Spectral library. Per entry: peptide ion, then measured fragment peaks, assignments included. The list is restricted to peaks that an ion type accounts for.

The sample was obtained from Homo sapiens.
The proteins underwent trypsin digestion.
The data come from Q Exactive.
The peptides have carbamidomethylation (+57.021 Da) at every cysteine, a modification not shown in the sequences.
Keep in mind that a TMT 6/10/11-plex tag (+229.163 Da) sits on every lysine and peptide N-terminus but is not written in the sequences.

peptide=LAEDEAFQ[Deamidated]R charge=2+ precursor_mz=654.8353
112.087	13	imm(R-NH3)
120.081	77	imm(F)
158.092	24	y1-NH3
175.119	100	y1
201.086	14	int(AE)
230.170	94	tag ion
245.076	14	int(ED)
249.123	12	int(FQ[Deamidated]-CO)
277.117	12	int(FQ[Deamidated])
287.134	18	y2-NH3
304.160	10	y2
315.258	27	a1
316.113	22	int(AED)
343.253	34	b1
414.290	19	b2
434.202	13	y3-NH3
445.156	10	int(AEDE)
522.266	36	y4
543.333	17	b3
633.297	10	y5-H2O
651.308	67	y5
658.359	83	b4
759.406	21	a5
766.332	18	y6
787.401	70	b5
830.442	13	a6
858.437	50	b6
966.411	24	y8
Probability: 0.99